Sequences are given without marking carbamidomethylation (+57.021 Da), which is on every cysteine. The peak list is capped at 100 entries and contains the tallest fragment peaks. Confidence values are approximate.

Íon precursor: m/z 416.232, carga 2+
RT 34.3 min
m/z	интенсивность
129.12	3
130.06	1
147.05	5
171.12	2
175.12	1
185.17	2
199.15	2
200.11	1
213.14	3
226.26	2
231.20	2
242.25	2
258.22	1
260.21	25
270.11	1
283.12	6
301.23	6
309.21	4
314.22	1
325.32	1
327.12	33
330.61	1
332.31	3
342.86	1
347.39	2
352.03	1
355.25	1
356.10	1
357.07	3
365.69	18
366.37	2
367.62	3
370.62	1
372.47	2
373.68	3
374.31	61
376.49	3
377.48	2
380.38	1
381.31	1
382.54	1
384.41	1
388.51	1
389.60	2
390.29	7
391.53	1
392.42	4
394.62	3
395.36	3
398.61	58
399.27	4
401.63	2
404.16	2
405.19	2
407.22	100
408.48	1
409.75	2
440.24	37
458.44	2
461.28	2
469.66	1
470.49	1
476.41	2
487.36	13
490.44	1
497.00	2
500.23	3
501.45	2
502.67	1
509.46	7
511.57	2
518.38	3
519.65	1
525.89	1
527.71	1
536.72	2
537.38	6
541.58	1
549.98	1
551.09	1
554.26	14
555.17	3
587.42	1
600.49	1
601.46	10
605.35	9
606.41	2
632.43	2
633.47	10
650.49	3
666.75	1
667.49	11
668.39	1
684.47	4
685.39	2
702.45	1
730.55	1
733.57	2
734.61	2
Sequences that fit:
1) ETNLNIK, probability 99%
Formula: C35H62N10O13
Precursor neutral mass: 830.449 Da
Order not shown by the fragments: E1-T2
Peak annotations:
parent-H2O 2+	407.22
y3	374.31
b4-H2O	440.24
b3-H2O	327.12
y2	260.21
b5-H2O	554.26
y4	487.36
b6-H2O	667.49
y5	601.46
y5 2+	301.23
y1	147.05
y6-H2O	684.47
b5-H2O isotope	555.17
b2-H2O	213.14
y1-H2O	129.12

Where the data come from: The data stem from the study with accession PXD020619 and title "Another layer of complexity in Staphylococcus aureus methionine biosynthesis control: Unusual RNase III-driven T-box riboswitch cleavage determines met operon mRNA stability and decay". Taxonomy: Staphylococcus aureus subsp. aureus str. Newman. Proteolytic enzyme: trypsin. Fragmented using CID. MS2 resolution: low (0.5 m/z tolerance).